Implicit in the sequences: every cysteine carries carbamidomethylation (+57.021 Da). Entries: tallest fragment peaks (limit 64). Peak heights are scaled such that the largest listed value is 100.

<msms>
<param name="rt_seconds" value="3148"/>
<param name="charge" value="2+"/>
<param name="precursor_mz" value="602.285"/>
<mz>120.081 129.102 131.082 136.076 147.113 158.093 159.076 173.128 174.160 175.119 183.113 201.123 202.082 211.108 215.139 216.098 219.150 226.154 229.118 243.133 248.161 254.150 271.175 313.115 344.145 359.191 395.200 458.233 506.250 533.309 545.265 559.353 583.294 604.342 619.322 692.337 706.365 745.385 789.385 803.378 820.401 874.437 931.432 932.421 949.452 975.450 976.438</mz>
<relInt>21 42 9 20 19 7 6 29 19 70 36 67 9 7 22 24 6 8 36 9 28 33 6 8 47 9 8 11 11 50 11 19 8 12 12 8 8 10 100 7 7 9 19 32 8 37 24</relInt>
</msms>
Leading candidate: VEDAPFSPADR [0.99]
Cleavages seen: 7 of 10; Neutral mass: 1202.555 Da
Peak labels:
120.081: imm F
158.093: y1-NH3
175.119: y1
201.123: a2
211.108: b2-H2O
229.118: b2
344.145: b3
395.200: y7(2+)
458.233: y4
545.265: y5
692.337: y6
789.385: y7
975.450: y9

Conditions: Digestion was done with trypsin. Run on Q Exactive HF, fragmented with HCD.